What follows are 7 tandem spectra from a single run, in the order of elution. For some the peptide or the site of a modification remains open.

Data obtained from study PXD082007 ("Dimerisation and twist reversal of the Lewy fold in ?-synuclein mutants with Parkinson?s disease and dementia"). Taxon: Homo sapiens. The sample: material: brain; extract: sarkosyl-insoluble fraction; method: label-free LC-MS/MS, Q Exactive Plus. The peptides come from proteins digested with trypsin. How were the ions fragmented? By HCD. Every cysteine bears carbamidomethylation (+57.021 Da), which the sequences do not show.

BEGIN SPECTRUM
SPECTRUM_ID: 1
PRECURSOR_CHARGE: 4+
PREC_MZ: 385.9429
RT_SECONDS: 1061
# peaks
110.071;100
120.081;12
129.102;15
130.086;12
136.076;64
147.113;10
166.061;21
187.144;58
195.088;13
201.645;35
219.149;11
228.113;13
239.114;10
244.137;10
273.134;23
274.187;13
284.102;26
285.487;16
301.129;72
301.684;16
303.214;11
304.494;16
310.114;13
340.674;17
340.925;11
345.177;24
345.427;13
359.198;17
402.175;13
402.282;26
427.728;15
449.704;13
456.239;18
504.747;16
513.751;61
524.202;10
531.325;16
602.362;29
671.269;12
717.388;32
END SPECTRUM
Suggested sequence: no confident match
Neutral mass: 1539.742 Da

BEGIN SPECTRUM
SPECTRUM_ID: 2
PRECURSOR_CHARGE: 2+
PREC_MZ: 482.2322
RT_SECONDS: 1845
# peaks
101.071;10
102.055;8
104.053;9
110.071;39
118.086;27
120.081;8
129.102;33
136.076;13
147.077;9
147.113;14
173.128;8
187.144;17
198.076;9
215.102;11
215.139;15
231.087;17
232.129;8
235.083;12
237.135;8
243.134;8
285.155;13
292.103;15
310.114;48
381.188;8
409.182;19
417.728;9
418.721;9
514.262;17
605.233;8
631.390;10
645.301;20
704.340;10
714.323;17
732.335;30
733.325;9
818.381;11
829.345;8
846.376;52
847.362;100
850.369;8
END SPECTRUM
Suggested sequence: AACASASINV
Probability: 0.40
Lower-ranked matches: -
Neutral mass: 962.450 Da
Interpreted peaks:
846.376	b9
732.335	b8
118.086	y1
714.323	b8-H2O
215.102	y2-NH3
818.381	a9
704.340	a8
232.129	y2
829.345	b9-NH3

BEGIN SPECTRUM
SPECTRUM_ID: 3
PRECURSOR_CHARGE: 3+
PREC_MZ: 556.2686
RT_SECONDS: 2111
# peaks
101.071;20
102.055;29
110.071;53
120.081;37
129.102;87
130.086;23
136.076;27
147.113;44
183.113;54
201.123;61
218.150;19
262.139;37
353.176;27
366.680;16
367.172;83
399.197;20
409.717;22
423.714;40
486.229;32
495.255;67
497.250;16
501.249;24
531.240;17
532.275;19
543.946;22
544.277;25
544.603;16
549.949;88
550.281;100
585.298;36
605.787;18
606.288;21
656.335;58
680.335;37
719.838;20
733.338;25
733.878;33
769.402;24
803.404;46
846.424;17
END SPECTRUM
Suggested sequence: no reliable match
Neutral mass: 1665.784 Da

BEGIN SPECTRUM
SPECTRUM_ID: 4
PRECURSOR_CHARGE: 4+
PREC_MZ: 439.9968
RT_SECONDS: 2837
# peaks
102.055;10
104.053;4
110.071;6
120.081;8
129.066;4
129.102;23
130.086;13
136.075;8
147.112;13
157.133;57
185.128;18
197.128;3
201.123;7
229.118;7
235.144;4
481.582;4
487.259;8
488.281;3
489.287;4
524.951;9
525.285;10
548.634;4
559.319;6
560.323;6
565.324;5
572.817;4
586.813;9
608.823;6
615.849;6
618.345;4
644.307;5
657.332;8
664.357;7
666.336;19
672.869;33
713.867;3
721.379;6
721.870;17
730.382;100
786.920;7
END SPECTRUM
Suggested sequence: unknown
Neutral mass: 1755.958 Da

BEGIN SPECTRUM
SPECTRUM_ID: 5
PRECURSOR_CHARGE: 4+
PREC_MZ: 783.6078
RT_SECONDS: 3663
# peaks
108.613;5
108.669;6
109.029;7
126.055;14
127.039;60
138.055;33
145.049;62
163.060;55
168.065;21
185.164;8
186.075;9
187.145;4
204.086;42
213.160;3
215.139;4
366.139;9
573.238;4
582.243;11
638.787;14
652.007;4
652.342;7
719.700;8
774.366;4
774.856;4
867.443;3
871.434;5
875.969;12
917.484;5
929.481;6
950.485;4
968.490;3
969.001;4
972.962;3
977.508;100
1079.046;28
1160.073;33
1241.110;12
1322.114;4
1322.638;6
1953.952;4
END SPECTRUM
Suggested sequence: no reliable match
Neutral mass: 3130.402 Da

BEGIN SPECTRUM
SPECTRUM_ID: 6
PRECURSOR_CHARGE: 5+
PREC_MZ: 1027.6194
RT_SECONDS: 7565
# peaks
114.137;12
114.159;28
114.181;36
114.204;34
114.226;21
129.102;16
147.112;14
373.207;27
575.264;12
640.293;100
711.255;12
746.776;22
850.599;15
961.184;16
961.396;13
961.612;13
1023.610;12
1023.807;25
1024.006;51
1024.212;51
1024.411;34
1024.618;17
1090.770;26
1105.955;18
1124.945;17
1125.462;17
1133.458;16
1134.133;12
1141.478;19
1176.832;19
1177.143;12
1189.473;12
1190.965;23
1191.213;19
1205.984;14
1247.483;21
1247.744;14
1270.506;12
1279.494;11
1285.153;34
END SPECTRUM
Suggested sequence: no confident match
Neutral mass: 5133.061 Da

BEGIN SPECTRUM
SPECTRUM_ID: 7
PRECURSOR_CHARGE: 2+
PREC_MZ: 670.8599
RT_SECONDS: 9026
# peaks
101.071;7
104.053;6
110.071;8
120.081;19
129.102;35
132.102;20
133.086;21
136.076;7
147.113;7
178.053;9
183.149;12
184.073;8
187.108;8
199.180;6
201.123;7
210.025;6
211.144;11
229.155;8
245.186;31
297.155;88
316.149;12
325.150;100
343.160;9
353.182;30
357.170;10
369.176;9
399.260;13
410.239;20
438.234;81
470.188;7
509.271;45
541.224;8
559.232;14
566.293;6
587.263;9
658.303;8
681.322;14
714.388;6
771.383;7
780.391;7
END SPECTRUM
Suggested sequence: none found
Neutral mass: 1339.705 Da